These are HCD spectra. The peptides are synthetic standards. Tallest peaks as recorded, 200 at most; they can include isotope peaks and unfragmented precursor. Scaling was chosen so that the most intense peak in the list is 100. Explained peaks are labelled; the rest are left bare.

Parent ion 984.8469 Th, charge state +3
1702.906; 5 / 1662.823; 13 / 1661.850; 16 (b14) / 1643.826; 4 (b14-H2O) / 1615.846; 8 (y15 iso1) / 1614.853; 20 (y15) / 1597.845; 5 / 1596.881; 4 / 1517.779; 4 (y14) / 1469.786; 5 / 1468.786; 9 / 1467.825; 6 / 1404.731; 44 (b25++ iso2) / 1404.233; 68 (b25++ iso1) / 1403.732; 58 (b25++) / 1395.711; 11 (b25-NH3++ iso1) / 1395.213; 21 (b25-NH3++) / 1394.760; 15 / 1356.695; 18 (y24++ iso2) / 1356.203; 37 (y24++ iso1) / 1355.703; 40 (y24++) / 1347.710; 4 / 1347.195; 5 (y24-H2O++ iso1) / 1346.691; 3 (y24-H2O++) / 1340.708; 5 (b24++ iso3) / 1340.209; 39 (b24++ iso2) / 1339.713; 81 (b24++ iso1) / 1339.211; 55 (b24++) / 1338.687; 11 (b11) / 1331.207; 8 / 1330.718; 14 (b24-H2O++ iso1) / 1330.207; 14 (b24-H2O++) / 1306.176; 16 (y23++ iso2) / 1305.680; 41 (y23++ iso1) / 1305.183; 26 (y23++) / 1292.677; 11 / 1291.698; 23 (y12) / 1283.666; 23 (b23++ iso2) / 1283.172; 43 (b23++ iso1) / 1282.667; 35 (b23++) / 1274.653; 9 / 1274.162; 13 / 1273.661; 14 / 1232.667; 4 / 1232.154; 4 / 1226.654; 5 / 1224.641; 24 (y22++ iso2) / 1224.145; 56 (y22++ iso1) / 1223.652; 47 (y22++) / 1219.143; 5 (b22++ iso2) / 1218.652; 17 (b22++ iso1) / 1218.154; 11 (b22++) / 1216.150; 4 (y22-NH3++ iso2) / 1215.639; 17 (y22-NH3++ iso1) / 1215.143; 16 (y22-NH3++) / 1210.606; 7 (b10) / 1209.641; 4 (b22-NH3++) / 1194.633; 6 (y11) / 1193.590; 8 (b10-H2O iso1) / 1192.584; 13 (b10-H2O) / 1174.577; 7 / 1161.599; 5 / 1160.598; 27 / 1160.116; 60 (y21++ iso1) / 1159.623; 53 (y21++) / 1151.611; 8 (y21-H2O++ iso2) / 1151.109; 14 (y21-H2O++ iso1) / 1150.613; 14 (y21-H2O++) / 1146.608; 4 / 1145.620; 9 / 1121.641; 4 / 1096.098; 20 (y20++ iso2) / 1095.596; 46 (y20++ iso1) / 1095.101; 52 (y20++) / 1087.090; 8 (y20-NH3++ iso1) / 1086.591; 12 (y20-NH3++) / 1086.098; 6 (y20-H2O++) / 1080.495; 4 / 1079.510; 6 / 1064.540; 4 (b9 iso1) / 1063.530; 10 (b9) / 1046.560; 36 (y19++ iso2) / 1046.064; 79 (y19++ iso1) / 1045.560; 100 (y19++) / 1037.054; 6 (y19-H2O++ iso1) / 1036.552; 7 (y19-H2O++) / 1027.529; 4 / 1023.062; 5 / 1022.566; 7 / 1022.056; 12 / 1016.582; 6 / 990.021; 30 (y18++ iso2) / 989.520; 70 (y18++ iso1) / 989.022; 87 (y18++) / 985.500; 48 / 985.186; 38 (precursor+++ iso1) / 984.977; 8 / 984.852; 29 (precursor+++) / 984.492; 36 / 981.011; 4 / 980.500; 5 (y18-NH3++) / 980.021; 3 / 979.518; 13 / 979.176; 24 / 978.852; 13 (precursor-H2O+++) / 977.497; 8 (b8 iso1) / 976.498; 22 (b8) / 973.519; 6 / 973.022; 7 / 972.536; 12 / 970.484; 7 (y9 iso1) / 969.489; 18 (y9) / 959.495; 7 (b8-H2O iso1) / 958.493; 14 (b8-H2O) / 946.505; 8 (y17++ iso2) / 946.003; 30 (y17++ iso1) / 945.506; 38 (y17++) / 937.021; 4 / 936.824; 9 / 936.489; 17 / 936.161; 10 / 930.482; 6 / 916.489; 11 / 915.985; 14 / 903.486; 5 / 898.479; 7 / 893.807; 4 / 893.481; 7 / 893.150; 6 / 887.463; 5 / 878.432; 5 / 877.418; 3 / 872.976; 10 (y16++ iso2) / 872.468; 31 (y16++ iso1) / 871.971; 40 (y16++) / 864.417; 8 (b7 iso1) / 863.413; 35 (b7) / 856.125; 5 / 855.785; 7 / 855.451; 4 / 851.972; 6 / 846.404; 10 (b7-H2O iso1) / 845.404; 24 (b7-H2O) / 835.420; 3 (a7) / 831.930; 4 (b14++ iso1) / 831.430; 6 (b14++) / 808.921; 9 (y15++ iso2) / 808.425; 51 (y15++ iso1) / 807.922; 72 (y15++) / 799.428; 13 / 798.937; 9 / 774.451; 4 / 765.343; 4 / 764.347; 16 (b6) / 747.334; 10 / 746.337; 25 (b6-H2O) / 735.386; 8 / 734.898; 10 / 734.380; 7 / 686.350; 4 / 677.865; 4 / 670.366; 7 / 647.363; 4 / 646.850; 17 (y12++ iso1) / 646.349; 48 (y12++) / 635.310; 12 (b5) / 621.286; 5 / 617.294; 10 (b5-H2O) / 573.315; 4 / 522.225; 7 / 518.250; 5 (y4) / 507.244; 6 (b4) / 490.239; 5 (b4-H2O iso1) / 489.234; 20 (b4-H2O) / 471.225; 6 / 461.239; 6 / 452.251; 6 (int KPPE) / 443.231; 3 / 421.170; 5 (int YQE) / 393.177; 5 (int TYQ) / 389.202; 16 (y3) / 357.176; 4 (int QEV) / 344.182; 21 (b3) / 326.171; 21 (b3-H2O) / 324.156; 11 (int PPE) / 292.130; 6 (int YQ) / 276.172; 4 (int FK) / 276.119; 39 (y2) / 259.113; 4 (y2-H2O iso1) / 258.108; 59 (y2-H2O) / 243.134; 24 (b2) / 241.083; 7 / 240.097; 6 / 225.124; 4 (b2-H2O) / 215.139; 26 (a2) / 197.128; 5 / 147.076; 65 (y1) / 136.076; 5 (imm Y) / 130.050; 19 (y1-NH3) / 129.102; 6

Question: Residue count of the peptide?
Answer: The peptide is 26 residues long.

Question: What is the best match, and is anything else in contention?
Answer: ELTYQEVLSFKPPEPPKPPGSLEIEQ - high, 99%

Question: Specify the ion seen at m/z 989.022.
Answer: Identity of m/z 989.022: y18++ - the last 18 residues (SFKPPEPPKPPGSLEIEQ), charge 2+.

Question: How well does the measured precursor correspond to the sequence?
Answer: Theoretical m/z = 984.8462, thus error = +0.7 ppm.